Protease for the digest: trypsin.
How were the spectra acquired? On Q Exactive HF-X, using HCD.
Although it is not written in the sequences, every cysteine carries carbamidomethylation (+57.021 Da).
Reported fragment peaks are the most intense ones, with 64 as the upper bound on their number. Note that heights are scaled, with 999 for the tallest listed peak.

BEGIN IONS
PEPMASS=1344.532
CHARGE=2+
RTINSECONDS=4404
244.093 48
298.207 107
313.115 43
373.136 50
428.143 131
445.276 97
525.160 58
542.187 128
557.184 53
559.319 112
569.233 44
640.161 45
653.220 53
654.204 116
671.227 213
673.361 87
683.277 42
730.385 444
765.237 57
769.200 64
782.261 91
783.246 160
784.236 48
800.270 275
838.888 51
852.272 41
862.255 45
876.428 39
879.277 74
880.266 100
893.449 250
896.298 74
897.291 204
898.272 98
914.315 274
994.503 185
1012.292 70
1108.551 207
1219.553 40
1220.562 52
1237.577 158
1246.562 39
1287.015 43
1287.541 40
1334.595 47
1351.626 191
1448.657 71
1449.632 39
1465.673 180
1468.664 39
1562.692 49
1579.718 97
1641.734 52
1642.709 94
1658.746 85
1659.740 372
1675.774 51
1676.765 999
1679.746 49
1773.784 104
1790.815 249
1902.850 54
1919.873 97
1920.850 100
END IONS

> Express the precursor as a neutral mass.
Subtract 1.00728 from the m/z and multiply the result by 2: 2687.049 Da.

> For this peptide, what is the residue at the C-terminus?
K, lysine.

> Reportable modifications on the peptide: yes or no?
Reportable modification: yes; phosphorylation on T2 and a SILAC label on K22.

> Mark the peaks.
- 244.093: internal-NE
- 298.207: y2
- 313.115: b3-H3PO4
- 373.136: internal-NEE
- 428.143: b4-H3PO4
- 445.276: y3
- 542.187: b5-H3PO4
- 559.319: y4
- 569.233: internal-PNNNE
- 640.161: b5
- 671.227: b6-H3PO4
- 673.361: y5
- 683.277: internal-PNNNEN
- 730.385: y6
- 769.200: b6
- 800.270: b7-H3PO4
- 838.888: y14++
- 876.428: y7-NH3
- 893.449: y7
- 914.315: b8-H3PO4
- 994.503: y8
- 1012.292: b8
- 1108.551: y9
- 1219.553: y10-H2O
- 1220.562: y10-NH3
- 1237.577: y10
- 1334.595: y11-NH3
- 1351.626: y11
- 1448.657: y12-NH3
- 1465.673: y12
- 1562.692: y13-NH3
- 1579.718: y13
- 1658.746: y14-H2O
- 1659.740: y14-NH3
- 1676.765: y14
- 1773.784: y15-NH3
- 1790.815: y15
- 1902.850: y16-NH3
- 1919.873: y16

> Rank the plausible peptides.
NT(+79.97)DDNEENPNNNENTYGNNFFK(+4.03) - 99%